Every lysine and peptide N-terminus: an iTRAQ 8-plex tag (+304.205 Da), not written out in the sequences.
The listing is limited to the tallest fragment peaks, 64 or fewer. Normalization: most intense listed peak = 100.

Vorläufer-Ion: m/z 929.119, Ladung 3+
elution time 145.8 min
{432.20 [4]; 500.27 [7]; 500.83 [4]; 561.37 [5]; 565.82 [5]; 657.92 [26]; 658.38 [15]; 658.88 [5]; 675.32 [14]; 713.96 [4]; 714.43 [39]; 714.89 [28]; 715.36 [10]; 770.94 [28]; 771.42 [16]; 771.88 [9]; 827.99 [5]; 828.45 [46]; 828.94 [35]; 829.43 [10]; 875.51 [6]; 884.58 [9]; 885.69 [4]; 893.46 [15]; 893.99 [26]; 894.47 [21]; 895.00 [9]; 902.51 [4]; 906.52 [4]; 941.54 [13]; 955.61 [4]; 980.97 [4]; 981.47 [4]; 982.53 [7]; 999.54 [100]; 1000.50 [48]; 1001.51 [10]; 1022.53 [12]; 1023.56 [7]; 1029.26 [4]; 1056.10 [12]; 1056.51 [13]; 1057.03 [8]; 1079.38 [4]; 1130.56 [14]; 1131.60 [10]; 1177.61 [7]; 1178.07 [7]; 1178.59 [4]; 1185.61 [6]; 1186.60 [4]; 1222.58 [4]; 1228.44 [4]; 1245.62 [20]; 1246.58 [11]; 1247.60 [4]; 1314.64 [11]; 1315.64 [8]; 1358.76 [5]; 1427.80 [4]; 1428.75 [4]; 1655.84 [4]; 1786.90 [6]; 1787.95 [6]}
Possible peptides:
#1 EQQNAFYEILN(deam)MPNLNEEQR (prob. 0.99)
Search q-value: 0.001
From protein: Immunoglobulin G-binding protein A (spa, P38507)
Protein's organism: Staphylococcus aureus
Neutral mass: 2784.335 Da
Order not fixed by the main ion series: E1-A5, N14-L15, E18-R20
Peak annotations: 999.54 = y8, 1000.50 = y8 13C, 828.45 = b11 2+, 714.43 = b9 2+, 770.94 = b10 2+, 657.92 = b8 2+, 893.99 = b12 2+, 1245.62 = y10, 1130.56 = y9, 675.32 = y5, 1056.51 = b15 2+, 1022.53 = b6, 1314.64 = b8, 1246.58 = y10 13C, 1131.60 = y9 13C, 1315.64 = b8 13C, 1023.56 = b6 13C, 1177.61 = b17 2+, 500.27 = y8 2+, 875.51 = b5, 1786.90 = b12, 1185.61 = b7, 1787.95 = b12 13C, 561.37 = y4, 1358.76 = y11, 565.82 = y9 2+, 1186.60 = b7 13C, 432.20 = y3, 981.47 = y8-H2O, 1428.75 = b9 13C, 902.51 = y7, 1655.84 = b11, 1427.80 = b9

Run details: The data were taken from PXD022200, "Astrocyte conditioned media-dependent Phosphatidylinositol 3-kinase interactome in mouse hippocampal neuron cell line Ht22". The sample is from Mus musculus. Conditions of this sample: strain: Ht22; material: cells; extract: PI3K p85 immunoprecipitate; mixed channels: astrocyte conditioned media x3, cell-free media x3, blocking-peptide negative control. The proteins had been digested by trypsin. Fragment spectra were generated by CID and measured on Orbitrap Fusion. Fragment m/z values are accurate only to about 0.5.